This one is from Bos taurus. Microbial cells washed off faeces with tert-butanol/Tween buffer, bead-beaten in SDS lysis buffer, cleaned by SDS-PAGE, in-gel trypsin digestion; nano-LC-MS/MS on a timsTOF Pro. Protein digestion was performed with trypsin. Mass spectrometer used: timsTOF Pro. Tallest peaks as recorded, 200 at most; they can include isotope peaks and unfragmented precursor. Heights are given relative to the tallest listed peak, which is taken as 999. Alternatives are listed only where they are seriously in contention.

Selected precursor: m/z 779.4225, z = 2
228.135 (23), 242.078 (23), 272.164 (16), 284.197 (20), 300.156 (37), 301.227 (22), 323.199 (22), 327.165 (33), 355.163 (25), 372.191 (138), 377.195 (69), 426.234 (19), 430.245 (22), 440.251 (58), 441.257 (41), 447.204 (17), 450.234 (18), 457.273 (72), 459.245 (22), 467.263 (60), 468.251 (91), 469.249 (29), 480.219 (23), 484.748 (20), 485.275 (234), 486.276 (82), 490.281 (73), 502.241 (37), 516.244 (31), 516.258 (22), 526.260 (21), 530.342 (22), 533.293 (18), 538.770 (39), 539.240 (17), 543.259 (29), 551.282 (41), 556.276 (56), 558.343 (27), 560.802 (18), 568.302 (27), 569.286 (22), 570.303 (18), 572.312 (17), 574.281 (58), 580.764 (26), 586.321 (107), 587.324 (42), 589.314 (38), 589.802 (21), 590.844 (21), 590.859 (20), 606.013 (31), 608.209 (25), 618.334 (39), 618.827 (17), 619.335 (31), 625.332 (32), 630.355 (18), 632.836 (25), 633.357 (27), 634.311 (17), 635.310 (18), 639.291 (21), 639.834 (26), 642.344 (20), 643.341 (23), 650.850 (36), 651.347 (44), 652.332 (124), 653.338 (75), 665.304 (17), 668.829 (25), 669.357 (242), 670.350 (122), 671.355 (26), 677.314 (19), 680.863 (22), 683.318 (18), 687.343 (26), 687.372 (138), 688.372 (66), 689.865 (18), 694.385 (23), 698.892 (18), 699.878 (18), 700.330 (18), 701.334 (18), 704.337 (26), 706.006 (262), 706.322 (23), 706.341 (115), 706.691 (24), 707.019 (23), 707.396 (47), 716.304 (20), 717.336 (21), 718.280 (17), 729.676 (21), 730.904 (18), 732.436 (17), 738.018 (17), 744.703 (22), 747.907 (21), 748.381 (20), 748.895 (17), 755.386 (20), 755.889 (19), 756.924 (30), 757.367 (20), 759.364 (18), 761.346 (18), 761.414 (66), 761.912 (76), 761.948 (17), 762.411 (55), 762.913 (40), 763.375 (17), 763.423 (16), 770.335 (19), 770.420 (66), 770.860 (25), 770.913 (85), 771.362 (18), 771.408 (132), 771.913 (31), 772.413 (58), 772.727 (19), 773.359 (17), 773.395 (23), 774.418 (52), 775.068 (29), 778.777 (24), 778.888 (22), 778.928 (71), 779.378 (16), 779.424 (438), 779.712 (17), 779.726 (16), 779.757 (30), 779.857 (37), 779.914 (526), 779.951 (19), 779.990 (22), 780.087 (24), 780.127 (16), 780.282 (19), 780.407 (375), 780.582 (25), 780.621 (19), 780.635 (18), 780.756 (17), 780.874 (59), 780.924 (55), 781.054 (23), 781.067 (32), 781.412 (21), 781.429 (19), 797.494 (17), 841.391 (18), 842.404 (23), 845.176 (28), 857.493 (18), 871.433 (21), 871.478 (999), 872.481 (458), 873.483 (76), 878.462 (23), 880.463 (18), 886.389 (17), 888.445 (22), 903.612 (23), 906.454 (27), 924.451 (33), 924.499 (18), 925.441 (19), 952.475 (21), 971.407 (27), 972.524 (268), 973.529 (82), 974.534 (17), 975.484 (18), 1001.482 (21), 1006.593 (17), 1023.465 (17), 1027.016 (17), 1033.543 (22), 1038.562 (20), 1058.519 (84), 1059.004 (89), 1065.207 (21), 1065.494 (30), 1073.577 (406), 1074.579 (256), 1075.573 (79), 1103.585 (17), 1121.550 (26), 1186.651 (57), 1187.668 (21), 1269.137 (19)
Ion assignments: y2+ 377.195, y3+ 490.281, y4+ 618.334, y6+ 774.418, y7+ 871.478, y8+ 972.524, y9+ 1073.577, y10+ 1186.651, y11++ 650.850, y12++ 707.396, b4+ 372.191, b5+ 485.275, b6+ 586.321, b7+ 687.372, y11-NH3++ 642.344, y12-NH3++ 698.892, b4-NH3+ 355.163, b5-H2O+ 467.263, b5-NH3+ 468.251, b6-H2O+ 568.302, b6-NH3+ 569.286, b7-H2O+ 669.357, b7-NH3+ 670.350, p-H2O++ 770.420, p-NH3++ 770.913, p++ 779.424, internal-LN 228.135, internal-TTP 300.156, b5+ iso1 486.276, b6+ iso1 587.324, y4+ iso1 619.335, y11++ iso1 651.347, b7-NH3+ iso1 671.355, b7+ iso1 688.372, p-NH3++ iso1 771.408, p-NH3++ iso2 771.913, y7+ iso1 872.481, y7+ iso2 873.483, y8+ iso1 973.529, y8+ iso2 974.534, y9+ iso1 1074.579, y9+ iso2 1075.573
Potential peptides:
1) GSLNITTPGVQIW[Oxidation]R 0.75
Precursor neutral mass: 1556.830 Da